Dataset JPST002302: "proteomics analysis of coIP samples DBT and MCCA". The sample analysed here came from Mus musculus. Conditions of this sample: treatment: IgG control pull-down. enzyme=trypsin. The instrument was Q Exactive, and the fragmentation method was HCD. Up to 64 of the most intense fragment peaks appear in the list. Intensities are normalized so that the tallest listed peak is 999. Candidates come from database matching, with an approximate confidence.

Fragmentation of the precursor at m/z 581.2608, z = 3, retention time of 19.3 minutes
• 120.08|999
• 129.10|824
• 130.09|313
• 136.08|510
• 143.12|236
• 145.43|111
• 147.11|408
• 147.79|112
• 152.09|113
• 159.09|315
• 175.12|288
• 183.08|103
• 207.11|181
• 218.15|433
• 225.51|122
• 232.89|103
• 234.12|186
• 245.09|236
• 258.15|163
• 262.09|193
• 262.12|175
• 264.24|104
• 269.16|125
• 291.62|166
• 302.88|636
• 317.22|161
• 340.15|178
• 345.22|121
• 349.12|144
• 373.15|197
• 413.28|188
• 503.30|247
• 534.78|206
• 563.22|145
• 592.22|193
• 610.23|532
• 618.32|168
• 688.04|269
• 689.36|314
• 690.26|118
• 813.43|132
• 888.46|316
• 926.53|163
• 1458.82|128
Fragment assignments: 147.11 [y(1) +K] | 218.15 [y(2) +A] | 317.22 [y(3) +V] | 503.30 [y(4) +W] | 618.32 [y(5) +D] | 689.36 [y(6) +A] | 888.46 [y(8) +AQ] | 262.12 [b(2) +NF] | 610.23 [b(5) +M[+15.9949]NS] | 129.10 [y(1)-H2O] | 130.09 [y(1)-NH3] | 245.09 [b(2)-NH3] | 592.22 [b(5)-H2O] | 690.26 [b(6)-NH3] | 234.12 [a(2)] | 262.09 [internal-M[+15.9949]N] | 349.12 [internal-M[+15.9949]NS] | 373.15 [internal-ADW] | 120.08 [imm F] | 159.09 [imm W]
Ranking:
1. NFM[+15.9949]NSPM[+15.9949]AQADWVAK | 0.99
Chemical formula: C75H112N20O24S2
Precursor mass error: +0.3 ppm
Explained intensity: 58%
Bond coverage: 9 of 14
Protein match: Myosin-11 (Myh11, O08638)
Protein positions: 19-33
Species: Mus musculus
Neutral mass: 1740.761 Da